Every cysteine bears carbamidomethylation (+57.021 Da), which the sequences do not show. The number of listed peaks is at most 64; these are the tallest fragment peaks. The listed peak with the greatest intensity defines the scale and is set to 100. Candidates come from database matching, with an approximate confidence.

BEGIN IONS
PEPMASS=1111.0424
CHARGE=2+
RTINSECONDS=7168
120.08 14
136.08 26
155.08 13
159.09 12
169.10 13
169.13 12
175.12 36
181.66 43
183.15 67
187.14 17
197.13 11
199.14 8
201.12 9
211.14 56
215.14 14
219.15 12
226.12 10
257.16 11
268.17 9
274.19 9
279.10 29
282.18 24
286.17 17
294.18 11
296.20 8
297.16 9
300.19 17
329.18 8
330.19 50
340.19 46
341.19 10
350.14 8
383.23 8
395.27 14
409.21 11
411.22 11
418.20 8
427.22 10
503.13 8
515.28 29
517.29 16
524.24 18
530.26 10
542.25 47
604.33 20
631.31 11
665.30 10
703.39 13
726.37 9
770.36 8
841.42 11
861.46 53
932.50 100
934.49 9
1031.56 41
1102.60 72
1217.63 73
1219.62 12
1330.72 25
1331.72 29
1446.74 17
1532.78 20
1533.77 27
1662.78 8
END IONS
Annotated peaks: y1 at 175.12; y2 at 274.19; y4 at 517.29; y5 at 604.33; y6 at 703.39; y8 at 861.46; y9 at 932.50; y10 at 1031.56; y11 at 1102.60; y12 at 1217.63; y13 at 1330.72; y15 at 1532.78; b2 at 279.10; b3 at 350.14; y2-NH3 at 257.16; internal AP at 169.10; internal PL-CO at 183.15; internal TV at 201.12; internal PL at 211.14; internal APL at 282.18; internal VAGT at 329.18; internal PLE at 340.19; internal APLE at 411.22; internal PLES at 427.22; internal PLESD at 542.25; Y immonium at 136.08; W immonium at 159.09; y13 iso1 at 1331.72; y15 iso1 at 1533.77
Best match: YDAPLESDIDAVAGTVSGWVR
Conf.: firm, 99%
Elemental formula: C98H149N25O34
Precursor error: +0.2 ppm
Explained intensity: 65%
Measured neutral mass: 2220.070 Da
Order not fixed by the main ion series: Y1-D2, P4-E6, S7-D8, G14-T15, G18-W19

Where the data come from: The sample was prepared from Mycobacterium tuberculosis H37Rv. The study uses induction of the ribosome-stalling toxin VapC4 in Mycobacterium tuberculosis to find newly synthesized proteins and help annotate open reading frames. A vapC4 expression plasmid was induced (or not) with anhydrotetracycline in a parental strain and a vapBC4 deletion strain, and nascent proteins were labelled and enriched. Proteins were subjected to digestion with trypsin. Measurements were performed with Orbitrap Eclipse as the instrument.